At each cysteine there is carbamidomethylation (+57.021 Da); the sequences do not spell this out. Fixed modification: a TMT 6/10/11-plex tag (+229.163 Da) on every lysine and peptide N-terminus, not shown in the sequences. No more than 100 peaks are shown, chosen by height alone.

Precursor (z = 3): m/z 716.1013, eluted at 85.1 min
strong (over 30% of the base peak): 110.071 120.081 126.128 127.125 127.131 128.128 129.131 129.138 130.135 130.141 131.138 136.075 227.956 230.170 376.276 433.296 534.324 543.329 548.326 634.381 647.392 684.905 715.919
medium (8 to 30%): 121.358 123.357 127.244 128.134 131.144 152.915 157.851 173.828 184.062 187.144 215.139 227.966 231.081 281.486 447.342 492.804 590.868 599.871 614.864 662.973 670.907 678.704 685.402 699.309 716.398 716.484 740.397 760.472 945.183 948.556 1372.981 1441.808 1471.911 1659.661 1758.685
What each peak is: 433.296 [y2] | 129.131 [reporter] | 131.138 [reporter] | 647.392 [y4] | 534.324 [b8-H2O++] | 548.326 [y3] | 127.131 [reporter] | 230.170 [intact tag] | 128.128 [reporter] | 130.141 [reporter] | 126.128 [reporter] | 543.329 [b8++] | 129.138 [reporter] | 376.276 [y1] | 127.125 [reporter] | 130.135 [reporter] | 684.905 [b11-H2O++] | 634.381 [b10-H2O++] | 685.402 [b11-H2O++ 13C] | 131.144 [reporter] | 492.804 [b7++] | 187.144 [internal-TL-CO] | 599.871 [b9++] | 760.472 [y5] | 590.868 [b9-H2O++] | 128.134 [reporter] | 948.556 [y7] | 215.139 [internal-TL]
Best match: LRDGVTLTLSTLVDGK, probability 99%
Mods: only the fixed ones
Elemental formula: C89[13C]8H170N22[15N]2O29
Calculated monoisotopic mass: 2145.2775 Da
Precursor mass error: +2.1 ppm
Share of listed intensity explained: 68%
Bonds covered: 8 of 15
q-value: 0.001
From protein: Voltage-dependent anion-selective channel (porin, Q94920)
Organism: Drosophila melanogaster
Observed mass: 2145.282 Da

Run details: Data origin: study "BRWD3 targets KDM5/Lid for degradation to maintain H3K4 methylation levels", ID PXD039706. Taxonomy: Drosophila melanogaster. The sample: material: embryos; time: 18-24 h after egg laying; extract: anti-HA immunoprecipitation; mixed conditions: BRWD3-HA IP and Oregon-R control IP, 3 replicates each. Proteins were digested with trypsin. Instrument: Orbitrap Fusion, HCD.